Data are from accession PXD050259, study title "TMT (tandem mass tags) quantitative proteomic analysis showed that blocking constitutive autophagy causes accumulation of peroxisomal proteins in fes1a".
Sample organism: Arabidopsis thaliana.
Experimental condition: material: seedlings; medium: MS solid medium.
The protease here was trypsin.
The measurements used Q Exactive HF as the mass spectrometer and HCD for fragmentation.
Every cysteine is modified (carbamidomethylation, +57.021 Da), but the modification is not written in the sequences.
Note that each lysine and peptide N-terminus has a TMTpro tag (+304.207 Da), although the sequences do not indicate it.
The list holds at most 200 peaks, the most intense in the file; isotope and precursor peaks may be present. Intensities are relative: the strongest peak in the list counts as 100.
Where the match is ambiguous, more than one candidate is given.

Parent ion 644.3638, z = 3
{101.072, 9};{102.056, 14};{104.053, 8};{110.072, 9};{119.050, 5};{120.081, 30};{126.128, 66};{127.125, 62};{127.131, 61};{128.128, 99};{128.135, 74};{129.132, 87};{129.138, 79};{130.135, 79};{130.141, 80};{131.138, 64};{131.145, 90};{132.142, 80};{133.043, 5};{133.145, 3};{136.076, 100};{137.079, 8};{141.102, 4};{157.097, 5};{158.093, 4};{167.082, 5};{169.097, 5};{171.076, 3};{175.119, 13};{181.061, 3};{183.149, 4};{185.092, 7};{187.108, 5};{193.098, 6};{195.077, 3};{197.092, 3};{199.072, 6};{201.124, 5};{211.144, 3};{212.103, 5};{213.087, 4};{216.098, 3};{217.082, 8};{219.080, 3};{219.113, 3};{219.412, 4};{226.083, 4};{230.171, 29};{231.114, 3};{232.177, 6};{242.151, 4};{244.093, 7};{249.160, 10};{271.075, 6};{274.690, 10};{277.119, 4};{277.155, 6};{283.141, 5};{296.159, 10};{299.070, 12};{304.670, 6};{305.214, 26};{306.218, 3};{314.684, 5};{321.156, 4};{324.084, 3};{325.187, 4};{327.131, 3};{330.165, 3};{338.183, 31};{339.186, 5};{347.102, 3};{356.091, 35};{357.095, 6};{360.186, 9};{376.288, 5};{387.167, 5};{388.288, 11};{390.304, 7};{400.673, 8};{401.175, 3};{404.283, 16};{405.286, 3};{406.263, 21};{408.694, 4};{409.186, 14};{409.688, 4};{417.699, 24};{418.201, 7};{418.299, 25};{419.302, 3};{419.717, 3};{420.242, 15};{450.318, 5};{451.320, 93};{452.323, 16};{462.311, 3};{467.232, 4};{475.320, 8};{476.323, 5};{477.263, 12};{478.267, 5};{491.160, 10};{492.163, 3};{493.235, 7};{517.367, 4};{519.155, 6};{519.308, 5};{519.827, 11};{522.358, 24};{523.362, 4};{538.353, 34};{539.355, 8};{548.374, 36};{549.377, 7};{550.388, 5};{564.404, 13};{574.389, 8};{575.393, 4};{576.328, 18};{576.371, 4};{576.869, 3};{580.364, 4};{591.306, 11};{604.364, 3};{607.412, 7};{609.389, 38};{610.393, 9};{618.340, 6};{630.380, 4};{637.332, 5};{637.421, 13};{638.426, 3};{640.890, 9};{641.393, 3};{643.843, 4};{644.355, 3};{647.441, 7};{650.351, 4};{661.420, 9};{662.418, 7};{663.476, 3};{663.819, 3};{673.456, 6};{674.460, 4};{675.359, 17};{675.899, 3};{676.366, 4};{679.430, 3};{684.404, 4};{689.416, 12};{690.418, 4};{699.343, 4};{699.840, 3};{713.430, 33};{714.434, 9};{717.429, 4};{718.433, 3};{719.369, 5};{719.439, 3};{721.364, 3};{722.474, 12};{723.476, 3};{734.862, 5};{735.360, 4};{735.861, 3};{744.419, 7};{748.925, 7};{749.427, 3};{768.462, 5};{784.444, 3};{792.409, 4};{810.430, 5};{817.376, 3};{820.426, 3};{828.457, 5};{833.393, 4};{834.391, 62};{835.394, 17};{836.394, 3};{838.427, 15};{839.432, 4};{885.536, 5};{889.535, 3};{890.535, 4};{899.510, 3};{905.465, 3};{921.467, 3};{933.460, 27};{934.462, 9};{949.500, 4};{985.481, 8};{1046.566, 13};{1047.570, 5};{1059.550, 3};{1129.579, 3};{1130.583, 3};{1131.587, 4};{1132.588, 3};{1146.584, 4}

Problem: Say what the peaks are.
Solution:
101.072 → Imm-Q
126.128 → reporter ion
127.125 → reporter ion
127.131 → reporter ion
128.128 → reporter ion
128.135 → reporter ion
129.132 → reporter ion
129.138 → reporter ion
130.135 → reporter ion
130.141 → reporter ion
131.138 → reporter ion
131.145 → reporter ion
132.142 → reporter ion
133.145 → reporter ion
136.076 → Imm-Y
137.079 → Imm-Y 13C
305.214 → cleaved tag
306.218 → cleaved tag 13C
420.242 → b1
451.320 → y1
452.323 → y1 13C
477.263 → b2
478.267 → b2 13C
522.358 → y2
523.362 → y2 13C
591.306 → b3
609.389 → y3
610.393 → y3 13C
719.369 → b4
722.474 → y4
723.476 → y4 13C
834.391 → b5
835.394 → b5 13C
836.394 → b5 13C2
885.536 → y5
905.465 → a6
933.460 → b6
934.462 → b6 13C

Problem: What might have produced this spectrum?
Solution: N(deam)GNQDVIYLSAK
Reliability: 0.90
Other contenders: N(deam)GNQDVLYLSAK (confidence 0.05)

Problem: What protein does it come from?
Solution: Beta-adaptin-like protein B (BETAB-AD, Q9SUS3), residues 838 to 849; number of other genes with the same peptide: 5.

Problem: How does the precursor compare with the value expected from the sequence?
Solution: The error is +2.0 ppm, given a calculated m/z of 644.3625.

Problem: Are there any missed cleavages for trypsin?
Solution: Count: 0.